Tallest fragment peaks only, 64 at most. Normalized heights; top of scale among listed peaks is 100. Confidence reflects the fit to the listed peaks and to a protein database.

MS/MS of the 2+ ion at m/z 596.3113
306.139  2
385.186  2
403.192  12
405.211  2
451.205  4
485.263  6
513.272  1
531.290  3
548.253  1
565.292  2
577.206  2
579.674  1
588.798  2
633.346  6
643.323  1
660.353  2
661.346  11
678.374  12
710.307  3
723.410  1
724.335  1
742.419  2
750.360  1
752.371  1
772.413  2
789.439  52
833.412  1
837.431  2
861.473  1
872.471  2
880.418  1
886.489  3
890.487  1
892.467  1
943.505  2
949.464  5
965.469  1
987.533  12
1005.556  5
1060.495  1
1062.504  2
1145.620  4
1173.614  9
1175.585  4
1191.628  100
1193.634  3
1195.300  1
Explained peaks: 306.139 (y2), 403.192 (y3), 531.290 (y4), 451.205 (b3), 548.253 (b4), 661.346 (b5), 789.439 (b6), 886.489 (b7), 987.533 (b8), 385.186 (y3-H2O), 513.272 (y4-H2O), 723.410 (y6-H2O), 643.323 (b5-H2O), 772.413 (b6-NH3), 485.263 (b8-H2O(2+)), 633.346 (a5), 1191.628 (prec)
Possible sequences: {"RMYPLKPTW": "99%"}
Modified residues: none | Calculated mass: 1190.6270 Da | Explained intensity: 74% | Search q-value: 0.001 | Species: Homo sapiens | Measured neutral mass: 1190.608 Da

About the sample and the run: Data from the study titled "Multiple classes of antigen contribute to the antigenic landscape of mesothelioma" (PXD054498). This sample is of Homo sapiens origin. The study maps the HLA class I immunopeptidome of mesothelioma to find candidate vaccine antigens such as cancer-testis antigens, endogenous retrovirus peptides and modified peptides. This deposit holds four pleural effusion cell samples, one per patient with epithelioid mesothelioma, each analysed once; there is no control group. The sample: material: pleural effusion cells; clinical group: epithelioid malignant pleural mesothelioma; extract: HLA class I peptides (W6/32 immunoprecipitation). Protease digestion: not performed. Source instrument: Bruker Daltonics timsTOF series.